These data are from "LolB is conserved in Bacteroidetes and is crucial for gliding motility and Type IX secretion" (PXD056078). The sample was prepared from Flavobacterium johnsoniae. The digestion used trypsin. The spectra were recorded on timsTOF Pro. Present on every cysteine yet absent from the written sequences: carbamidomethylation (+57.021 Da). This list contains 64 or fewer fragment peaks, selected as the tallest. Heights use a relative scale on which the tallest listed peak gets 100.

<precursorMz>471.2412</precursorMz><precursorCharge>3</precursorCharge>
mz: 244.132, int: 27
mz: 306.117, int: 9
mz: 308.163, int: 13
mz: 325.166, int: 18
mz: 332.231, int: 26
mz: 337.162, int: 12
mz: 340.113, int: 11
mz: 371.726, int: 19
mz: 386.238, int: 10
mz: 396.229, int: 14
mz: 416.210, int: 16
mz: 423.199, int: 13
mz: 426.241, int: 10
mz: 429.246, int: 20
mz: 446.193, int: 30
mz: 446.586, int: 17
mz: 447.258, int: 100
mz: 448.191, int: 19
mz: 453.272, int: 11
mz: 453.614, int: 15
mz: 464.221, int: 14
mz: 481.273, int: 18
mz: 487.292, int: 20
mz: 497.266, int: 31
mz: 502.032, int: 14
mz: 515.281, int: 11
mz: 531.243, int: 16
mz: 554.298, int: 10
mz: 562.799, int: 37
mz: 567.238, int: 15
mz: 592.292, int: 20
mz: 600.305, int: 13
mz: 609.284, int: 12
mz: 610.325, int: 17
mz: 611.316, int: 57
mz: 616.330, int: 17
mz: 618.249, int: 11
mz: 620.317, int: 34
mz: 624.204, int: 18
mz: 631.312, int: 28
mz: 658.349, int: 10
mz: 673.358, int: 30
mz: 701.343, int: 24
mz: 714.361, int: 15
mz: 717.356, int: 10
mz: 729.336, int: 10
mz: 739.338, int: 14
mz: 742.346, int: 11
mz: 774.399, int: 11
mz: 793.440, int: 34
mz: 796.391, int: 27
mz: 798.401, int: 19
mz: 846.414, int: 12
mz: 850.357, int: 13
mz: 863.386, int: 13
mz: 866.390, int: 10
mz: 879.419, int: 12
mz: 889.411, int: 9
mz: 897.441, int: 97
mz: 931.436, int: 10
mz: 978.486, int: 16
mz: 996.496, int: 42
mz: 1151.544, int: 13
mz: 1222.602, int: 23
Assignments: 244.132: internal-DK, 332.231: y3, 416.210: b4, 429.246: y4-H2O, 447.258: y4, 487.292: a5, 497.266: b5-H2O, 515.281: b5, 554.298: y10-NH3++, 562.799: y10++, 610.325: y5, 611.316: y11-H2O++, 616.330: b6, 620.317: y11++, 673.358: b7, 796.391: y7, 879.419: y8-H2O, 897.441: y8, 978.486: y9-H2O, 996.496: y9, 1222.602: y11-NH3
Peptide call: TADKVTGEYN(deam)GKK
Posterior probability: 98%
Alternatives: none close
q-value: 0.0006; Species: Flavobacterium johnsoniae; Residues whose order the peaks leave open: T1-A2, G11-K13